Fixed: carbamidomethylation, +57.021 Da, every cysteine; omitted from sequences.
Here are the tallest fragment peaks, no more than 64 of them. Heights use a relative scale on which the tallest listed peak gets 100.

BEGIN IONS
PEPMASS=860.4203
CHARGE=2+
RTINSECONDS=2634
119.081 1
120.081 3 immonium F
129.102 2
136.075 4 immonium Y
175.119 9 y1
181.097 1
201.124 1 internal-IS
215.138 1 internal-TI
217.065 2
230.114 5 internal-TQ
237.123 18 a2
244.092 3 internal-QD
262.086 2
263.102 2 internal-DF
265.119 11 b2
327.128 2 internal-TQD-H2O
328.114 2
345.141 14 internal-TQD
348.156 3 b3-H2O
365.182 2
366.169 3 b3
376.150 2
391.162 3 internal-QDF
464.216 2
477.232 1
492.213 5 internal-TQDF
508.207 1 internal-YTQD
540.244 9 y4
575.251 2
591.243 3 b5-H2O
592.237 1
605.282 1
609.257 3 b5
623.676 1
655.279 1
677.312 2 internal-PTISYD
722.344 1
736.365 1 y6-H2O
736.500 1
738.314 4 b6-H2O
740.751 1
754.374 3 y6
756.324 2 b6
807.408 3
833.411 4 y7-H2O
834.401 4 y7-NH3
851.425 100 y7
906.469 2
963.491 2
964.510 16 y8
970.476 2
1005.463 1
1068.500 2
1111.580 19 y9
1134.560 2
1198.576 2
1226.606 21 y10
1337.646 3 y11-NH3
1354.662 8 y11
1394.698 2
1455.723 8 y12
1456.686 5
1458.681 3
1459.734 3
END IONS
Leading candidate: TYTQDFIPTISYDR
Assignment confidence: 0.99
Formula: C78H114N18O26; Precursor error: +6.3 ppm; Share of listed intensity explained: 84%; Protein: Uncharacterized protein (ANACAC_01380, B0MCT8); Precursor neutral mass: 1718.826 Da

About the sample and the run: Species in the dataset: Anaerostipes caccae and Pseudoramibacter alactolyticus. Sample conditions: material: cells; time: mid-exponential phase. Proteins were subjected to digestion with trypsin. MS/MS on Q Exactive, fragmentation by HCD.